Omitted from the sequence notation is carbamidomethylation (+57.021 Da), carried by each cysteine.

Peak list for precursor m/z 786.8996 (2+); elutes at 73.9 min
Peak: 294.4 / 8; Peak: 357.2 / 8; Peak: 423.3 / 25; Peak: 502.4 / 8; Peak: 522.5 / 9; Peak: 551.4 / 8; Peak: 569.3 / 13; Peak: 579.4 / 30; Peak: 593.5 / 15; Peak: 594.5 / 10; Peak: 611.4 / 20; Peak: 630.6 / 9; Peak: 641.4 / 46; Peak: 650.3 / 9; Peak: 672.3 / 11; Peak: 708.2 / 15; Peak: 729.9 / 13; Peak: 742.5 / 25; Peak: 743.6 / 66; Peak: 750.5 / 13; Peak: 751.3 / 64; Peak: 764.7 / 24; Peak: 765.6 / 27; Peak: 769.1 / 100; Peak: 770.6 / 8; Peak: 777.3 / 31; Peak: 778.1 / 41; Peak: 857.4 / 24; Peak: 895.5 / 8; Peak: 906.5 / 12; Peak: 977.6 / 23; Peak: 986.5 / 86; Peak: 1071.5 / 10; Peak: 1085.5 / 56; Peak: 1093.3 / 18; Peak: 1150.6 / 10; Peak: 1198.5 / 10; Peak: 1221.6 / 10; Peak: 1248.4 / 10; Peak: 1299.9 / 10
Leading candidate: WSTLVEDYGVELR(+6) (0.99)
Molecular formula: C65[13C]6H107N17O23; Calculated monoisotopic mass: 1571.7927 Da; Error: -5.1 ppm; Share of listed intensity explained: 42%; Backbone bonds with an ion: 9 of 12; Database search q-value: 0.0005; From protein: 26S proteasome non-ATPase regulatory subunit 12 (Psmd12, Q9D8W5); Location: 317-329; Species: Mus musculus; Observed mass: 1571.785 Da
Peak identities: 357.2 b3-H2O; 423.3 y3; 522.5 y4; 569.3 b5-H2O; 579.4 y5; 641.4 y11-H2O^2; 650.3 y11^2; 742.5 y6; 778.1 precursor-H2O^2; 857.4 y7; 986.5 y8; 1085.5 y9; 1150.6 b10; 1198.5 y10

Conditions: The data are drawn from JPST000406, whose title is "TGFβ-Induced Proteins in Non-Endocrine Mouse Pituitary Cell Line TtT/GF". Source organism: Mus musculus. Sample conditions: strain: TtT/GF; material: cultured cells; silac mix: vehicle (light) and TGFβ (heavy); fraction: fraction 3. The peptides come from proteins digested with trypsin. Analysis was carried out on LTQ Orbitrap. MS2 resolution: low (0.5 m/z tolerance).